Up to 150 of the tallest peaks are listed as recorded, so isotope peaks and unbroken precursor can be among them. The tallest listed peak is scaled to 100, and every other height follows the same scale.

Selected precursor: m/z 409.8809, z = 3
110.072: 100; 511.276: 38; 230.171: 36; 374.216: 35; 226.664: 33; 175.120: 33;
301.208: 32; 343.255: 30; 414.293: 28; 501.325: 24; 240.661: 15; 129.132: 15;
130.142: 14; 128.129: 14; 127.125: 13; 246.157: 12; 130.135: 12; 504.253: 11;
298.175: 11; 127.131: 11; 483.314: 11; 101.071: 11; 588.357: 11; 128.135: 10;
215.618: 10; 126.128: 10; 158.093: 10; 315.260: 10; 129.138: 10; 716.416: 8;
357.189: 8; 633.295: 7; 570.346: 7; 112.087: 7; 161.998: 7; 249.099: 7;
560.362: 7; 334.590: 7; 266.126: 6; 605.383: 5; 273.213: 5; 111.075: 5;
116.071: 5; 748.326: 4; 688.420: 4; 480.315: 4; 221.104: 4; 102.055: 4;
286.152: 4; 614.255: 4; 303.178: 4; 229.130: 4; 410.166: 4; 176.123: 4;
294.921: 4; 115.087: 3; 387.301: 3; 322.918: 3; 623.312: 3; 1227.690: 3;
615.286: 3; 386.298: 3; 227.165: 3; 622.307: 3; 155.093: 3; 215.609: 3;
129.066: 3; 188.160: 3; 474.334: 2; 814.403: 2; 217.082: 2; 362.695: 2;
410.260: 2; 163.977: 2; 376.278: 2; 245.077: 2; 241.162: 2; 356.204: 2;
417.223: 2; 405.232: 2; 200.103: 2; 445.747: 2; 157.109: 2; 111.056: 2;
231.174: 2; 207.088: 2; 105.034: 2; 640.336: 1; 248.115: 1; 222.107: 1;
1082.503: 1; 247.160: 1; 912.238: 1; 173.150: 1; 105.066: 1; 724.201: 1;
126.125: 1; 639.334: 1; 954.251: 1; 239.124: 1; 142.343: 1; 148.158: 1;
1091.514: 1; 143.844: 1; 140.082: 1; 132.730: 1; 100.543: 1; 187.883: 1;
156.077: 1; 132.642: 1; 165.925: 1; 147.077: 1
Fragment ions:
* 110.072 = immonium H
* 230.171 = intact tag
* 175.120 = y1
* 343.255 = b1
* 240.661 = b2(2+)
* 129.132 = reporter
* 130.142 = reporter
* 128.129 = reporter
* 127.125 = reporter
* 130.135 = reporter
* 504.253 = y4
* 298.175 = b3(2+)
* 127.131 = reporter
* 101.071 = immonium Q
* 128.135 = reporter
* 126.128 = reporter
* 158.093 = y1-NH3
* 315.260 = a1
* 129.138 = reporter
* 633.295 = y5
* 112.087 = immonium R-NH3
* 111.075 = immonium H 13C
* 748.326 = y6
* 480.315 = b2
* 102.055 = immonium E
* 286.152 = y2-NH3
* 303.178 = y2
* 176.123 = y1 13C
* 615.286 = y5-H2O
* 362.695 = b4(2+)
* 241.162 = b2(2+) 13C
* 417.223 = y3
* 157.109 = y1-H2O
* 231.174 = intact tag 13C
* 126.125 = reporter
First choice: [TMT6plex]-LHDESNQR (prob. 99%)
Mods: a TMT 6/10/11-plex tag on the N-terminus
Molecular formula: C47[13C]4H83N16[15N]O18
Theoretical neutral mass: 1226.6207 Da
Precursor error: +0.2 ppm
Explained intensity: 51%
Backbone bonds with an ion: 7 of 7
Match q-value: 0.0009
Protein's organism: Homo sapiens
Precursor neutral mass: 1226.621 Da
Order taken from the database: none

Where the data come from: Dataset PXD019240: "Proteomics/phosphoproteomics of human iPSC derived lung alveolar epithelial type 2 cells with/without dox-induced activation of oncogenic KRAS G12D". Organism(s): Homo sapiens. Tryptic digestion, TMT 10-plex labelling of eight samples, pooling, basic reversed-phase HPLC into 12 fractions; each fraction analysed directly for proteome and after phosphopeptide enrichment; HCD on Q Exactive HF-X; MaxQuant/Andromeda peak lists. Sample conditions: strain: iPSC line with NKX2-1 GFP and SFTPC tdTomato reporters; material: iPSC-derived alveolar epithelial type 2 cells; genotype: doxycycline-inducible KRAS G12D in AAVS1; extract: whole proteome; tmt mix: doxycycline vs vehicle. Proteolysis: trypsin. Measured on Q Exactive HF-X. The peak lists were processed by MaxQuant, which moves fragments of known charge to their 1+ m/z.